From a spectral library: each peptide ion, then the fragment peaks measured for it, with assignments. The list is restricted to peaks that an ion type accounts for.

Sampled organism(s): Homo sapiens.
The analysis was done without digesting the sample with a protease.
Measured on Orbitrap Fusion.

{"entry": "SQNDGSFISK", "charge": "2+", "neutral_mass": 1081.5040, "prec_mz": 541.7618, "ions": [[867.422,999,"y8"],[234.145,515,"y2"],[216.098,503,"b2"],[638.353,497,"y6"],[753.380,390,"y7"],[347.229,286,"y3"],[978.453,218,"y9-NH3"],[129.102,209,"y1-H2O"],[147.113,208,"y1"],[494.299,171,"y4"],[850.399,158,"y8-NH3"],[120.081,132,"F immonium"],[216.135,126,"y2-H2O"],[374.132,125,"internal NDGS"],[199.072,108,"b2-NH3"],[849.411,88,"y8-H2O"],[581.332,87,"y5"],[130.087,82,"y1-NH3"],[407.158,49,"internal DGSF"],[230.077,43,"internal ND"]]}
Confidence: secure

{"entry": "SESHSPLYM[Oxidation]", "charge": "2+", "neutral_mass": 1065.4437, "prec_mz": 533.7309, "ions": [[166.054,999,"y1"],[738.342,632,"b7"],[528.205,621,"b5"],[329.117,448,"y2"],[136.076,378,"Y immonium"],[265.119,228,"y2-CH4SO"],[441.173,205,"b4"],[225.099,190,"internal SH"],[710.350,169,"a7"],[625.261,164,"b6"],[110.071,157,"H immonium"],[720.336,155,"b7-H2O"],[500.214,116,"a5"],[189.088,113,"a2"],[413.180,103,"a4"],[510.197,98,"b5-H2O"],[901.412,86,"b8"],[423.163,85,"b4-H2O"],[312.132,81,"internal SHS"],[883.399,78,"b8-H2O"],[607.251,70,"b6-H2O"],[873.416,69,"a8"],[217.082,53,"b2"],[197.104,45,"internal SH-CO"]]}
Confidence: secure

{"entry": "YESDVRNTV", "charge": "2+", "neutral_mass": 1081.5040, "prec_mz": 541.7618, "ions": [[790.407,999,"y7"],[588.347,866,"y5"],[136.076,831,"Y immonium"],[265.119,422,"a2"],[919.449,343,"y8"],[901.436,171,"y8-H2O"],[489.280,157,"y4"],[703.374,157,"y6"],[293.114,127,"b2"],[102.055,40,"E immonium"],[471.271,30,"y4-H2O"],[772.398,26,"y7-H2O"],[902.421,25,"y8-NH3"],[570.337,20,"y5-H2O"],[458.236,18,"internal SDVR"]]}
Confidence: secure

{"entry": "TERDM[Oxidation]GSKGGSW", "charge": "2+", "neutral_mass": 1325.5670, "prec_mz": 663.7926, "ions": [[1326.570,999,"precursor"],[857.409,225,"b8-CH4SO"],[793.318,120,"b7"],[205.097,119,"y1"],[292.129,111,"y2"],[729.319,108,"b7-CH4SO"],[159.092,84,"W immonium"],[971.454,82,"b10-CH4SO"],[921.412,82,"b8"],[502.226,73,"b4"],[474.232,49,"a4"],[518.229,49,"b10(2+)"],[1032.485,42,"y10-CH4SO"],[654.787,40,"precursor-H2O(2+)"],[642.281,39,"b6-CH4SO"],[534.268,29,"y5"],[552.740,27,"b11-H2O(2+)"]]}
Confidence: secure

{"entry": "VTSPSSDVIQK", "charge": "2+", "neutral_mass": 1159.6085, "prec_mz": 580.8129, "ions": [[873.468,999,"y8"],[960.502,799,"y9"],[776.416,760,"y7"],[437.238,709,"y8(2+)"],[183.113,398,"b2-H2O"],[689.383,388,"y6"],[173.128,349,"a2"],[486.220,271,"internal PSSDV"],[471.749,257,"y9-H2O(2+)"],[388.256,256,"y3"],[1061.553,226,"y10"],[270.145,209,"b3-H2O"],[387.151,202,"internal PSSD"],[487.324,198,"y4"],[201.124,197,"b2"],[599.305,173,"internal PSSDVI"],[157.097,150,"internal SP-CO"],[185.092,146,"internal SP"],[275.172,145,"y2"],[258.145,141,"y2-NH3"],[602.353,117,"y5"],[147.113,96,"y1"],[480.755,91,"y9(2+)"],[257.161,89,"y2-H2O"],[242.150,88,"internal IQ"],[942.489,76,"y9-H2O"],[389.167,73,"internal SSDV"],[758.404,71,"y7-H2O"]]}
Confidence: secure

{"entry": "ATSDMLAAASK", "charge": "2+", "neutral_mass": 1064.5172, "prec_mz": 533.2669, "ions": [[129.102,999,"y1-H2O"],[893.442,822,"y9"],[447.257,612,"y5"],[560.341,505,"y6"],[691.380,460,"y7"],[145.097,437,"a2"],[806.409,390,"y8"],[173.092,382,"b2"],[147.113,374,"y1"],[376.220,279,"y4"],[130.086,274,"y1-NH3"],[305.182,267,"y3"],[234.145,247,"y2"],[334.107,176,"internal SDM"],[155.082,144,"b2-H2O"]]}
Confidence: secure